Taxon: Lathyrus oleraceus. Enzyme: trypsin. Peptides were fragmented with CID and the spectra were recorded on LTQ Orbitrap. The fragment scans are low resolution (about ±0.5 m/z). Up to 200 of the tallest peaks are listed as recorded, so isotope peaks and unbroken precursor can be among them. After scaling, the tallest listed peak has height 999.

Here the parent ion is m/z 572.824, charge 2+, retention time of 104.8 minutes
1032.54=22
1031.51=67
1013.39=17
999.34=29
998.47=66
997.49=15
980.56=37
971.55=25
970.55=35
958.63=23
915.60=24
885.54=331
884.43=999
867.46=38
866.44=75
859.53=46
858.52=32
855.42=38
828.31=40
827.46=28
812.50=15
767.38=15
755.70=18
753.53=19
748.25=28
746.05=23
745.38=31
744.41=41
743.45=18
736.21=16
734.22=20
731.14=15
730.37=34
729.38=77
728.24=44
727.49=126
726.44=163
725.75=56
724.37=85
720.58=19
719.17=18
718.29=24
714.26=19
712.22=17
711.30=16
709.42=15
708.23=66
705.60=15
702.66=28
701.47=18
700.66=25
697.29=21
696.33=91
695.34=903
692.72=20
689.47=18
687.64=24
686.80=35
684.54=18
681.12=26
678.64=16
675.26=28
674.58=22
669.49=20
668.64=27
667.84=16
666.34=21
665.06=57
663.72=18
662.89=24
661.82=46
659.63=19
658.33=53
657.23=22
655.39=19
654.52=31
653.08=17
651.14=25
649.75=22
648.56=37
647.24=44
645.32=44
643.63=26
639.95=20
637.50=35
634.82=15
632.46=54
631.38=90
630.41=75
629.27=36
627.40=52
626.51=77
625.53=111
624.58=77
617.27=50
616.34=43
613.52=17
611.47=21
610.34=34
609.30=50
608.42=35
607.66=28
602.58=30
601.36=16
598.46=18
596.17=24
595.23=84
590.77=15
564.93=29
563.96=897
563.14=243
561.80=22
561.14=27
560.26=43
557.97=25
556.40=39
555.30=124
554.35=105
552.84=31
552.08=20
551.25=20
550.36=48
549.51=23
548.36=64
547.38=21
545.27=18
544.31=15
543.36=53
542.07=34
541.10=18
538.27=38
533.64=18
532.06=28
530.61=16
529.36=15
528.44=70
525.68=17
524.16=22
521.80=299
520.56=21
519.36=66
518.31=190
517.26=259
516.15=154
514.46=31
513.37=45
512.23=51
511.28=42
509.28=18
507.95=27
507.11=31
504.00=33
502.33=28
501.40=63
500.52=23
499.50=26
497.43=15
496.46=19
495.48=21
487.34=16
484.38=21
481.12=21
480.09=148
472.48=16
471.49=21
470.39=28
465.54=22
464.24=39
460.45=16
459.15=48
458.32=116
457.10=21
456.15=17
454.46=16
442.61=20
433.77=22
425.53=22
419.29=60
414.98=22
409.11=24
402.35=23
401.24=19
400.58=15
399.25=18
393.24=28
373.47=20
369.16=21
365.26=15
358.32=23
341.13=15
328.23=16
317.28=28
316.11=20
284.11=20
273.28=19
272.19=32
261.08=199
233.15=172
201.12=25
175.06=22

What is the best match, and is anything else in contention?
IFGTFVSFVK (confidence 95%)

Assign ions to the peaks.
233.15 (a2); 261.08 (b2); 393.24 (y3); 480.09 (y4); 481.12 (y4 iso1); 516.15 (y9²⁺); 563.96 (parent-H2O²⁺); 724.37 (a7); 726.44 (y6); 827.46 (y7); 884.43 (y8); 885.54 (y8 iso1); 998.47 (b9); 999.34 (b9 iso1); 1031.51 (y9); 1032.54 (y9 iso1)

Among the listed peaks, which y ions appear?
y3, y4, y6, y7, y8 and y9.

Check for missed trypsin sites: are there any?
None.

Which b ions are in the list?
b2 and b9.

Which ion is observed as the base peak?
The peak at m/z 884.43 belongs to y8, i.e. the last 8 residues (GTFVSFVK), charge 1+.